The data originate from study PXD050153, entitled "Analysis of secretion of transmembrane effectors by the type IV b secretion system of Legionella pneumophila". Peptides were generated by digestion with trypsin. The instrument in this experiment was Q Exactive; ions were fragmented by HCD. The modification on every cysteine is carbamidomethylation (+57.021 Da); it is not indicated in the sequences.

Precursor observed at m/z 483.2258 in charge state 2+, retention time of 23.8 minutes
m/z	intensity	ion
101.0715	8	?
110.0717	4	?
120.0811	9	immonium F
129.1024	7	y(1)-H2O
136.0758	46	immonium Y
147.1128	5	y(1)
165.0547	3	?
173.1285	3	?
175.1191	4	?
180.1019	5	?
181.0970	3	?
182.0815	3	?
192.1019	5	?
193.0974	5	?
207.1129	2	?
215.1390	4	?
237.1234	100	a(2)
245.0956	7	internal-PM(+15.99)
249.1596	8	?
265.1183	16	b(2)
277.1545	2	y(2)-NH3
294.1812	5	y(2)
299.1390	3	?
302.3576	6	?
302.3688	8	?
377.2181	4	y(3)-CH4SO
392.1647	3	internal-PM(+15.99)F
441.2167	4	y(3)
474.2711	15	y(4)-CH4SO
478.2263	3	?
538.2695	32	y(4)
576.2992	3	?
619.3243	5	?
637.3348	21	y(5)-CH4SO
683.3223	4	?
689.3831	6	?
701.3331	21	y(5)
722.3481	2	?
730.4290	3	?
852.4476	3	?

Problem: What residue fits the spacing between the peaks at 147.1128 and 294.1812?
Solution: Observed 147.0684, residue mass 147.0684, matched to phenylalanine (F).

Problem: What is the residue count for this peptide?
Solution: 7 amino acid residues.

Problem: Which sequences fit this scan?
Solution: TYYPM(+15.99)FK
Conf.: 0.99
Other contenders: none found

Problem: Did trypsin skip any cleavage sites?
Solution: No.

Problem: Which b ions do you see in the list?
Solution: b2.